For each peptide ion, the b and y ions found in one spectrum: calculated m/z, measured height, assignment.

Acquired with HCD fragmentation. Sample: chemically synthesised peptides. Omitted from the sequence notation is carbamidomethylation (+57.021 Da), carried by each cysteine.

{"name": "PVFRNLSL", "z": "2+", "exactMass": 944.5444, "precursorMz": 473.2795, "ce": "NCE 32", "m_z": [132.102,197.128,219.134,307.674,364.216,407.732,602.362,614.341,727.425,749.430,814.457,848.499], "I": [29,19,15,7,15,8,11,18,11,100,14,54], "ion": ["y1","b2","y2","b5++","b6++","b7++","y5","b5","b6","y6","b7","y7"]}

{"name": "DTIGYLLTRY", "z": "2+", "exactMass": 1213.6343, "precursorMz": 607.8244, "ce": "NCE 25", "m_z": [182.081,217.082,330.166,338.182,387.187,414.734,439.230,499.787,517.287,550.251,552.314,663.335,665.398,776.419,828.461,885.483,998.567,1033.568], "I": [4,20,6,6,15,2,18,16,2,9,34,6,47,2,26,100,16,3], "ion": ["y1","b2","b3","y2","b4","y6++","y3","y8++","b9++","b5","y4","b6","y5","b7","y6","y7","y8","b9"]}

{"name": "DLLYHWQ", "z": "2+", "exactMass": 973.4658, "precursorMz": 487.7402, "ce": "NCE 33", "m_z": [147.076,229.118,333.156,342.202,373.685,470.215,633.278,642.325,746.362,828.404], "I": [20,100,27,9,6,57,35,4,40,3], "ion": ["y1","b2","y2","b3","y5++","y3","y4","b5","y5","b6"]}

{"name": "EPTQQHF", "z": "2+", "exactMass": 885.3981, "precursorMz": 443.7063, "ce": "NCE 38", "m_z": [166.086,227.103,280.135,303.145,330.659,379.185,431.204,559.262,660.310,757.363], "I": [15,3,2,100,5,20,20,17,51,2], "ion": ["y1","b2","y4++","y2","y5++","y6++","y3","y4","y5","y6"]}

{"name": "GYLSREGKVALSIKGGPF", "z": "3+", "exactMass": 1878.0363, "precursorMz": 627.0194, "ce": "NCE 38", "m_z": [166.086,221.092,263.139,289.158,320.160,334.176,377.182,446.238,495.772,505.277,531.291,577.309,587.833,618.361,631.349,705.393,763.373,773.441,808.960,818.477,829.983,889.514,891.468,988.583,990.537,1061.574], "I": [34,58,86,3,14,11,8,8,47,100,20,13,2,24,2,56,17,7,3,22,7,20,73,2,8,4], "ion": ["y1","b2","y2","b5++","y3","b3","y4","b8++","b9++","y5","b10++","b5","b11++","y6","b12++","y7","b7","y15++","b16++","y8","y16++","y9","b8","y10","b9","b10"]}

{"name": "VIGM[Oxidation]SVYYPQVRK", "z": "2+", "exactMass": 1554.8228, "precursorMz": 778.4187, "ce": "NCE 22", "m_z": [213.160,303.214,417.217,504.249,603.317,627.394,643.832,672.342,705.366,728.884,766.380,790.457,929.444,953.520,1052.589,1139.621,1343.678], "I": [5,7,21,7,18,87,5,100,15,31,19,48,29,76,21,29,22], "ion": ["b2","y2","b4","b5","b6","y5","y10++","y11++","b12++","y12++","b7","y6","b8","y7","y8","y9","y11"]}

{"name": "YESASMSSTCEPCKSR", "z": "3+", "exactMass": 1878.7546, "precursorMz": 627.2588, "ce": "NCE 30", "m_z": [175.119,262.151,293.113,324.168,380.145,390.246,519.229,562.745,606.261,647.329,671.781,715.297,750.816,776.372,794.332,858.853,936.403,1037.450,1124.482,1211.514], "I": [4,5,38,1,6,1,5,6,25,24,16,38,16,8,100,16,9,7,11,11], "ion": ["y1","y2","b2","y5++","b3","y3","y8++","y9++","y10++","y5","y11++","y12++","y13++","y6","y14++","y15++","y7","y8","y9","y10"]}

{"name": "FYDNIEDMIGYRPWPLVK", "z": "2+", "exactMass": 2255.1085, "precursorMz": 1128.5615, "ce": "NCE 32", "m_z": [147.113,246.181,311.139,426.166,456.318,540.209,642.397,653.293,680.384,737.897,739.450,782.336,802.419,858.961,895.551,897.362,900.906,915.982,973.496,1005.975,1028.403,1055.027,1055.509,1058.615,1115.636,1228.720,1359.761,1474.787,1517.673,1603.830,1716.914,1800.805,1830.957,1945.984], "I": [17,26,30,32,55,39,3,23,6,5,19,5,6,5,22,12,4,19,14,2,8,8,9,14,100,39,41,43,14,70,10,14,5,8], "ion": ["y1","y2","b2","b3","y4","b4","y5","b5","y11++","y12++","y6","b6","y13++","y14++","y7","b7","b14++","y15++","y16++","b16++","b8","y17++","b17++","y8","y9","y10","y11","y12","b12","y13","y14","b14","y15","y16"]}